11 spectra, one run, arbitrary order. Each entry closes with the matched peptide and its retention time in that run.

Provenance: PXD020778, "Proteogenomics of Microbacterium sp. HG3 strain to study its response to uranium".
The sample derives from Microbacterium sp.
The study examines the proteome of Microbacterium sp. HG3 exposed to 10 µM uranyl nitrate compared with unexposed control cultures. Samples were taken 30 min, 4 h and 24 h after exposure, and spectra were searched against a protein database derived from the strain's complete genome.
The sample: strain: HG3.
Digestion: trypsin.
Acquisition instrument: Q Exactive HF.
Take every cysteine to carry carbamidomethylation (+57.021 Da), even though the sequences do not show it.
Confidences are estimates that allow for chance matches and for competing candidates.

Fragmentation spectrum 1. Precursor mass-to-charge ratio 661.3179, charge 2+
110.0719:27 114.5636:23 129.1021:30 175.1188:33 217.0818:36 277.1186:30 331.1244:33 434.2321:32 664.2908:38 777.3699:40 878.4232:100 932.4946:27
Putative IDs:
#1 SENLTIDDSATR | 99%
Explained peaks: {"y1": 175.1188, "b2": 217.0818, "b3": 331.1244, "y4": 434.2321, "y6": 664.2908, "y7": 777.3699, "y8": 878.4232}
RT: 26.0 min

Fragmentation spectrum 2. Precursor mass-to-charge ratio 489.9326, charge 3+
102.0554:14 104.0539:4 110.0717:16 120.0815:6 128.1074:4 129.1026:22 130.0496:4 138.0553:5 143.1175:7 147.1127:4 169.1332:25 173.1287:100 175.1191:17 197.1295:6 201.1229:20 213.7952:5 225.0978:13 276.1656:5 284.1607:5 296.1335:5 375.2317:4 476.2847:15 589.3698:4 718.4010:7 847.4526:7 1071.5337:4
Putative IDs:
#1 TVPVSHEEITVTR | 99%
Explained peaks: {"Imm-E": 102.0554, "Imm-H": 110.0717, "internal-VP-CO": 169.1332, "a2": 173.1287, "y1": 175.1191, "internal-VP": 197.1295, "b2": 201.1229, "internal-SH": 225.0978, "y2": 276.1656, "internal-PVS": 284.1607, "y3": 375.2317, "y4": 476.2847, "y5": 589.3698, "y6": 718.4010, "y7": 847.4526, "y9": 1071.5337}
RT: 19.0 min

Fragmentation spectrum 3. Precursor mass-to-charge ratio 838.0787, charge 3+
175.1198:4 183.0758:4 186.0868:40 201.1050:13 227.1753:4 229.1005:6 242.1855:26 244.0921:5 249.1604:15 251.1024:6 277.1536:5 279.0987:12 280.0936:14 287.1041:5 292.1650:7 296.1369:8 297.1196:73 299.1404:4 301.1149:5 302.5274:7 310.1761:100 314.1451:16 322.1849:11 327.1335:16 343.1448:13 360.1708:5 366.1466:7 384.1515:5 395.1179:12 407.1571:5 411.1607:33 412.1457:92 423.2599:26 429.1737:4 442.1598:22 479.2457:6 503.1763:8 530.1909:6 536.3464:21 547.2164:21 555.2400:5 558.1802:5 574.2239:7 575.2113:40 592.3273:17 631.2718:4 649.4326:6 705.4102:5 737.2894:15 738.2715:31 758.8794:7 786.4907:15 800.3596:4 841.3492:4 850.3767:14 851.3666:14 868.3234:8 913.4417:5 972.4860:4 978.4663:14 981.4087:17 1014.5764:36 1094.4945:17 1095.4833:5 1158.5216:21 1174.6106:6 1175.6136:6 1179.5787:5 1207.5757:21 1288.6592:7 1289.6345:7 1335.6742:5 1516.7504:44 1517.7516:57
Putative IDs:
#1 QGQDYYLKPMNCPMHILIYK | 99%
Explained peaks: {"b2": 186.0868, "internal-PM-CO": 201.1050, "internal-IL": 227.1753, "internal-PM": 229.1005, "internal-LK": 242.1855, "internal-QD": 244.0921, "internal-YL-CO": 249.1604, "internal-DY-CO": 251.1024, "internal-YL": 277.1536, "internal-DY": 279.0987, "y2-H2O": 292.1650, "b3-H2O": 296.1369, "b3-NH3": 297.1196, "internal-YY-CO": 299.1404, "internal-GQD": 301.1149, "y2": 310.1761, "b3": 314.1451, "internal-YY": 327.1335, "internal-PMN": 343.1448, "internal-QDY": 407.1571, "b4-H2O": 411.1607, "b4-NH3": 412.1457, "y3": 423.2599, "b4": 429.1737, "internal-DYY": 442.1598, "internal-PMHI": 479.2457, "internal-PMNC": 503.1763, "y4": 536.3464, "b5-H2O": 574.2239, "b5-NH3": 575.2113, "internal-PMHIL": 592.3273, "y5": 649.4326, "internal-PMHILI": 705.4102, "b6-H2O": 737.2894, "b6-NH3": 738.2715, "y12++": 758.8794, "y6": 786.4907, "b7-H2O": 850.3767, "b7-NH3": 851.3666, "b8-H2O": 978.4663, "y8": 1014.5764, "y9": 1174.6106, "y9 M+1": 1175.6136, "y10": 1288.6592, "y12": 1516.7504, "y12 M+1": 1517.7516}
RT: 66.7 min

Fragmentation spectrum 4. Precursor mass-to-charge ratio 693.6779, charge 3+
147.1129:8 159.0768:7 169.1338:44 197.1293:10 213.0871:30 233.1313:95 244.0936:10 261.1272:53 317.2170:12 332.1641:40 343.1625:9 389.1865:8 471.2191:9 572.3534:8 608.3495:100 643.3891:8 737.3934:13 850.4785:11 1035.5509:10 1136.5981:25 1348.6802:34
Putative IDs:
#1 M(+15.99)LAGVDQPDTGQLEPGHGLK | 99%
Explained peaks: {"y1": 147.1129, "internal-TG": 159.0768, "b2-CH4SO": 197.1293, "internal-PD": 213.0871, "a2": 233.1313, "internal-DQ": 244.0936, "b2": 261.1272, "y3": 317.2170, "b3": 332.1641, "internal-VDQ": 343.1625, "b4": 389.1865, "y6": 608.3495, "y7": 737.3934, "y8": 850.4785, "y10": 1035.5509, "y11": 1136.5981, "y13": 1348.6802}
RT: 38.8 min

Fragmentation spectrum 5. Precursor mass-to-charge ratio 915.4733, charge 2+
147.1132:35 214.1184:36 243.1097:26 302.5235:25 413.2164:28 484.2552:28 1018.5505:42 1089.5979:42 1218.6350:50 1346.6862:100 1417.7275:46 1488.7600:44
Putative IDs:
#1 VNQAAQEATAIRTEAEK | 99%
Explained peaks: {"y1": 147.1132, "b2": 214.1184, "internal-NQ": 243.1097, "b4": 413.2164, "b5": 484.2552, "y9": 1018.5505, "y10": 1089.5979, "y11": 1218.6350, "y12": 1346.6862, "y13": 1417.7275, "y14": 1488.7600}
RT: 24.2 min

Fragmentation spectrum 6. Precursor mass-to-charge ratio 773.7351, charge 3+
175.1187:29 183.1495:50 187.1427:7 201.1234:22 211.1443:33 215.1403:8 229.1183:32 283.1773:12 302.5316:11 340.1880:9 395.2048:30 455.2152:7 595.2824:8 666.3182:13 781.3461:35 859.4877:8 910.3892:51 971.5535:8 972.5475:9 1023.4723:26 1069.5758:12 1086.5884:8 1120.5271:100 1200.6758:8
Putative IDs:
#1 IDPGKVFDLTLPLEDAAEGYR | 99%
Explained peaks: {"y1": 175.1187, "internal-LP-CO": 183.1495, "internal-LT-CO": 187.1427, "a2": 201.1234, "internal-LP": 211.1443, "internal-LT": 215.1403, "b2": 229.1183, "internal-PGK": 283.1773, "internal-PLE": 340.1880, "y3": 395.2048, "internal-PLED": 455.2152, "y5": 595.2824, "y6": 666.3182, "y7": 781.3461, "y8": 910.3892, "y9": 1023.4723, "b10": 1086.5884, "y10": 1120.5271}
RT: 104.6 min

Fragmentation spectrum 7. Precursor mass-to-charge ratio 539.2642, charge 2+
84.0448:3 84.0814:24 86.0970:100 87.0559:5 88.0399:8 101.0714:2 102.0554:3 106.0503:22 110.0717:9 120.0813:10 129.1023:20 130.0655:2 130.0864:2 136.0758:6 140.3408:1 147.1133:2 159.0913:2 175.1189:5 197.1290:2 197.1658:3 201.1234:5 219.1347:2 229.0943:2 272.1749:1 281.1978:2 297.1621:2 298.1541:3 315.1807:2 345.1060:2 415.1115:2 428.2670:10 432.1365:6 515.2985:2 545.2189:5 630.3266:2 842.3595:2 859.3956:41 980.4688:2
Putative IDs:
#1 KWLSDNDLS | 99%
Explained peaks: {"Imm-K-NH3": 84.0814, "Imm-L/I": 86.0970, "Imm-N": 87.0559, "y1-H2O": 88.0399, "y1": 106.0503, "Imm-W": 159.0913, "y2-H2O": 201.1234, "y2": 219.1347, "b2-NH3": 298.1541, "b2": 315.1807, "internal-DND": 345.1060, "b3": 428.2670, "internal-SDND": 432.1365, "b4": 515.2985, "y5-H2O": 545.2189, "b5": 630.3266, "b7": 859.3956}
RT: 41.8 min

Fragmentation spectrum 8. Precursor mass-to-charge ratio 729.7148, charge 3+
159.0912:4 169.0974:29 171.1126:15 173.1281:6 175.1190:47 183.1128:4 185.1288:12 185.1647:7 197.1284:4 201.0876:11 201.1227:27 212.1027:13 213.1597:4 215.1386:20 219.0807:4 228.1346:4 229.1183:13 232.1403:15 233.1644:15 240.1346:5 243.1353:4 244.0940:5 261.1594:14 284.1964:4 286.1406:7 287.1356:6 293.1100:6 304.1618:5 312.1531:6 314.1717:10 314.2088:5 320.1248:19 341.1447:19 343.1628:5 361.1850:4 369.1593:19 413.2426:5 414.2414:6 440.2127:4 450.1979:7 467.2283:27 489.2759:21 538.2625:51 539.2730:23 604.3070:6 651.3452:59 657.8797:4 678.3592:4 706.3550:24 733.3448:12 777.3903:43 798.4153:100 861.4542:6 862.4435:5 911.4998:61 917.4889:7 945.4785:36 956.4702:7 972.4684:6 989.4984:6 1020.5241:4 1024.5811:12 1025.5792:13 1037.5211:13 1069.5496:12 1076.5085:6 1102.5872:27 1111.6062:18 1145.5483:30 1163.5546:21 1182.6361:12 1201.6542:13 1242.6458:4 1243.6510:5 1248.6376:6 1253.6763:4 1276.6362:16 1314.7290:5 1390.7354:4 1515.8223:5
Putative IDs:
#1 SRGIYEAPAMSLLFIAYER | 99%
Explained peaks: {"internal-AP": 169.0974, "internal-GI": 171.1126, "internal-SL-CO": 173.1281, "y1": 175.1190, "internal-SL-H2O": 183.1128, "internal-IA": 185.1288, "internal-EA": 201.0876, "internal-SL": 201.1227, "internal-MS": 219.0807, "internal-LF-CO": 233.1644, "internal-APA": 240.1346, "internal-LF": 261.1594, "y2-NH3": 287.1356, "y2": 304.1618, "internal-SLL": 314.2088, "b4": 414.2414, "y3-NH3": 450.1979, "y3": 467.2283, "y4": 538.2625, "y5": 651.3452, "a6": 678.3592, "b6": 706.3550, "b7": 777.3903, "y6": 798.4153, "y7": 911.4998, "a9": 917.4889, "b9": 945.4785, "y8": 1024.5811, "y8 M+1": 1025.5792, "b10": 1076.5085, "y9": 1111.6062, "b11-H2O": 1145.5483, "b11": 1163.5546, "y10": 1242.6458, "y10 M+1": 1243.6510, "a12": 1248.6376, "b12": 1276.6362}
RT: 100.6 min

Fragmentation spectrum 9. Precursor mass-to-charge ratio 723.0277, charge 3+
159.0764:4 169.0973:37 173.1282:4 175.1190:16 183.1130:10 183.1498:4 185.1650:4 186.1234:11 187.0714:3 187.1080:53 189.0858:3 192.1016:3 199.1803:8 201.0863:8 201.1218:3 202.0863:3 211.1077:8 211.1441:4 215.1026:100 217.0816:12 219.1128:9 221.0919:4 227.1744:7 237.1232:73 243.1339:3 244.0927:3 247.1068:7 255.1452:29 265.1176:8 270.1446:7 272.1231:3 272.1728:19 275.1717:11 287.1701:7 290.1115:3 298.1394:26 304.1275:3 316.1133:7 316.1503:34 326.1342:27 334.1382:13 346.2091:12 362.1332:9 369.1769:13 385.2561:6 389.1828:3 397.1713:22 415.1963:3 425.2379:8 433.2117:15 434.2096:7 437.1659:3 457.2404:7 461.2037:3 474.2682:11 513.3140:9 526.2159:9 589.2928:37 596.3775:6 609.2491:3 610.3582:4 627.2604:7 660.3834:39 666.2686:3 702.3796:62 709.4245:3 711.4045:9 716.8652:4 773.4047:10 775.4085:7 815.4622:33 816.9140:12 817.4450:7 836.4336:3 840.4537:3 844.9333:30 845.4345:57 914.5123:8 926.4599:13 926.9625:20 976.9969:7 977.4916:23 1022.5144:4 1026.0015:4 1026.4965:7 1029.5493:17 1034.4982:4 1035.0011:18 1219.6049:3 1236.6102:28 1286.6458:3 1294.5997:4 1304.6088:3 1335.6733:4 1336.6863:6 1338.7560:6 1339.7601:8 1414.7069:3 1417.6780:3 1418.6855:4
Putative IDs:
#1 VDTYGSLEELERDFGALPR | 99%
Explained peaks: {"y1": 175.1190, "a2": 187.1080, "b2": 215.1026, "y2-NH3": 255.1452, "y2": 272.1728, "b3-H2O": 298.1394, "b3": 316.1503, "y3": 385.2561, "internal-DTYG": 437.1659, "b4-H2O": 461.2037, "y5": 513.3140, "y6": 660.3834, "y7": 775.4085, "y15++": 844.9333, "y15++ M+1": 845.4345, "y16++": 926.4599, "y16++ M+1": 926.9625, "y17++": 976.9969, "y18++": 1034.4982, "y12-NH3": 1414.7069}
RT: 101.7 min

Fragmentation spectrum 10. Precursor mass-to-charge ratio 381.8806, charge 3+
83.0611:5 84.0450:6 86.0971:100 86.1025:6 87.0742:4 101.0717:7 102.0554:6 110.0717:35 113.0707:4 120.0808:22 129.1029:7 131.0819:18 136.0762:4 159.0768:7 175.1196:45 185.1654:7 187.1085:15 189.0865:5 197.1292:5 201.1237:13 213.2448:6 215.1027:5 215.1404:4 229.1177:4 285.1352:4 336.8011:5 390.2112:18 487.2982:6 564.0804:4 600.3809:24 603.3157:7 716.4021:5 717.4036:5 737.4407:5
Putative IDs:
#1 ASTFHLQAIR | 99%
Explained peaks: {"Imm-Q-NH3": 84.0450, "Imm-L/I": 86.0971, "Imm-Q": 101.0717, "Imm-H": 110.0717, "Imm-F": 120.0808, "a2": 131.0819, "b2": 159.0768, "y1": 175.1196, "internal-ST": 189.0865, "internal-FH": 285.1352, "y4": 487.2982, "y5": 600.3809, "y6": 737.4407}
RT: 28.1 min

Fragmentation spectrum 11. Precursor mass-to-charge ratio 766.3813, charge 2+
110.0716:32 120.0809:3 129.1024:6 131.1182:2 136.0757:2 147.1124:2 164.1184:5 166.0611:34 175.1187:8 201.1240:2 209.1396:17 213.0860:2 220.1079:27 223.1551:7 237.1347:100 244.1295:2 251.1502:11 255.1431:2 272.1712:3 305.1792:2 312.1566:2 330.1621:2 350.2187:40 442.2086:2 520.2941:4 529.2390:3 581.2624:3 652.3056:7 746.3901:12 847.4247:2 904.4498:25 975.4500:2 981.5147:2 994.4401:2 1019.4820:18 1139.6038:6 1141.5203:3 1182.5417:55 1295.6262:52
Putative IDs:
#1 VHLYDGTPETFPR | 99%
Explained peaks: {"Imm-H": 110.0716, "Imm-F": 120.0809, "Imm-Y": 136.0757, "y1": 175.1187, "a2": 209.1396, "internal-HL-CO": 223.1551, "b2": 237.1347, "internal-HL": 251.1502, "y2-NH3": 255.1431, "y2": 272.1712, "b3": 350.2187, "internal-HLYD": 529.2390, "y6": 746.3901, "y7": 847.4247, "y8": 904.4498, "y9": 1019.4820, "y10": 1182.5417, "y11": 1295.6262}
RT: 41.7 min